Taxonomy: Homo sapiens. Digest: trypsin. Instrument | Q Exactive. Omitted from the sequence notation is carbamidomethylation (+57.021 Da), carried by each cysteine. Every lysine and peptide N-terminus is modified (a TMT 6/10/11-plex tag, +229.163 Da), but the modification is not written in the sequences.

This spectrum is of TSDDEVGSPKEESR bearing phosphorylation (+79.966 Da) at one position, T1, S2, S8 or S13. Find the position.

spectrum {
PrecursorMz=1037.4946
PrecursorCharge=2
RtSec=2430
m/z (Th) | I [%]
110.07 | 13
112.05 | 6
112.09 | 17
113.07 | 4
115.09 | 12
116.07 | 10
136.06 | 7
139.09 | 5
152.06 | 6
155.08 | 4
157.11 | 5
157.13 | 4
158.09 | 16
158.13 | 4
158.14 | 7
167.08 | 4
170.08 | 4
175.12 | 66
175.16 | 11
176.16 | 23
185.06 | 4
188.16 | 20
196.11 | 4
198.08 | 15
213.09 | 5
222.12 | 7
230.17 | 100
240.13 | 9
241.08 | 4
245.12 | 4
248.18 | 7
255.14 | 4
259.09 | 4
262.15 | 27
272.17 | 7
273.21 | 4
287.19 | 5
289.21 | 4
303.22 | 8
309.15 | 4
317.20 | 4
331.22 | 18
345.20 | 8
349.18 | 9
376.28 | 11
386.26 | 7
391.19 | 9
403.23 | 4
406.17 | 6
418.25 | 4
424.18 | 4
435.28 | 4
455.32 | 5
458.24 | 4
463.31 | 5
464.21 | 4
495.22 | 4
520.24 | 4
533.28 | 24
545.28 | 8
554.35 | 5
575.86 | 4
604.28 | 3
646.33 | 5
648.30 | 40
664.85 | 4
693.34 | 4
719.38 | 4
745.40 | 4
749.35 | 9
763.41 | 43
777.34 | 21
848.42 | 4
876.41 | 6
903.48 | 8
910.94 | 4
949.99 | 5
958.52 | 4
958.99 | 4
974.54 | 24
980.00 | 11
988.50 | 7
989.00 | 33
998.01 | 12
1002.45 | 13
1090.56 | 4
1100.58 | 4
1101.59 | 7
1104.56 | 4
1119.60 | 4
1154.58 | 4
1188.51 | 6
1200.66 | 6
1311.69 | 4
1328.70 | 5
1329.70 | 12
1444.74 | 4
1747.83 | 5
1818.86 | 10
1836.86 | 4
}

S8 is the site: TSDDEVGS[+79.9663]PKEESR. For y2 at 262.15, y3 at 391.19 and y6 at 974.54, S8 gives a match and placement on S13 gives none. Supporting ion data: b3 at 533.28, b4 at 648.30 and b5 at 777.34. Fit: S8, not S2. b3 at 533.28, b4 at 648.30 and b5 at 777.34 will fit S8 but will not fit T1.

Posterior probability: 99%
Peak annotations:
112.09 imm. R-17
157.11 y1-18
158.09 y1-17
175.12 y1
230.17 tag ion
245.12 y2-17
262.15 y2
303.22 a1
331.22 b1
391.19 y3
418.25 b2
520.24 y4
533.28 b3
648.30 b4
664.85 y10-98^2
749.35 a5
777.34 b5
848.42 a6
876.41 b6
974.54 y6
988.50 precursor-98^2
1002.45 b8-98
1100.58 y8-98
1328.70 y10-98